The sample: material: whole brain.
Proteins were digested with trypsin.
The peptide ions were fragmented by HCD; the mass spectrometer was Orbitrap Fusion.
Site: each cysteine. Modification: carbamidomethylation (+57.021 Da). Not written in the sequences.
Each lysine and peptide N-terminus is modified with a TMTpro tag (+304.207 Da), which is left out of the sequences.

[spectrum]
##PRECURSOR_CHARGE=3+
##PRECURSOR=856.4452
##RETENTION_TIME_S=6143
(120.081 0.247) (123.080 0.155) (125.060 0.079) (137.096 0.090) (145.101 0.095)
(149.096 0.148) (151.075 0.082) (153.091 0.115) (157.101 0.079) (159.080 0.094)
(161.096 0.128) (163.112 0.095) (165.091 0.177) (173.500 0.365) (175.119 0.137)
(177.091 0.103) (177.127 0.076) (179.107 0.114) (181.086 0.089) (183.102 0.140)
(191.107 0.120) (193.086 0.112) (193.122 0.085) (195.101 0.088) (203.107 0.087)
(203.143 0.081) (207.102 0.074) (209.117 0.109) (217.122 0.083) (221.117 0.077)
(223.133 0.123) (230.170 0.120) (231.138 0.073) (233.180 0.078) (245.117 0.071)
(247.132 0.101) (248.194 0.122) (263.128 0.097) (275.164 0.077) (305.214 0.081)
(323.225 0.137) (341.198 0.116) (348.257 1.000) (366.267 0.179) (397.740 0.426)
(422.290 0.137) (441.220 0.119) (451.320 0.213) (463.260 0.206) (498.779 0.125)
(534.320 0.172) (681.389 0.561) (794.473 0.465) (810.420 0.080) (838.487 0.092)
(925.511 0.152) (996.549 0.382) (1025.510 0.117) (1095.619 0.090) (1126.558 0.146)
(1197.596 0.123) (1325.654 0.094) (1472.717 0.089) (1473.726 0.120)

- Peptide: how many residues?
  Its length is 19 residues.

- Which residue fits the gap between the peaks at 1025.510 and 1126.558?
  Delta = 101.048; match: threonine (T) (residue mass 101.048).

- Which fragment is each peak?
  175.119: y(1), 441.220: y(3), 810.420: y(6), 1025.510: y(8), 1126.558: y(9), 1197.596: y(10), 1325.654: y(11), 1472.717: y(12), 534.320: b(2), 681.389: b(3), 794.473: b(4), 925.511: b(5), 996.549: b(6), 1095.619: b(7), 120.081: F immonium, 305.214: tag ion, 1473.726: y(12)+i

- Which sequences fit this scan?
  {"TQFLMAVFQATSQIQQHER": 0.99}

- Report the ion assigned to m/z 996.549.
  For m/z 996.549, the assignment is b(6): the first 6 residues (TQFLMA), charge 1+.

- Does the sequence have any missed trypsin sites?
  None present.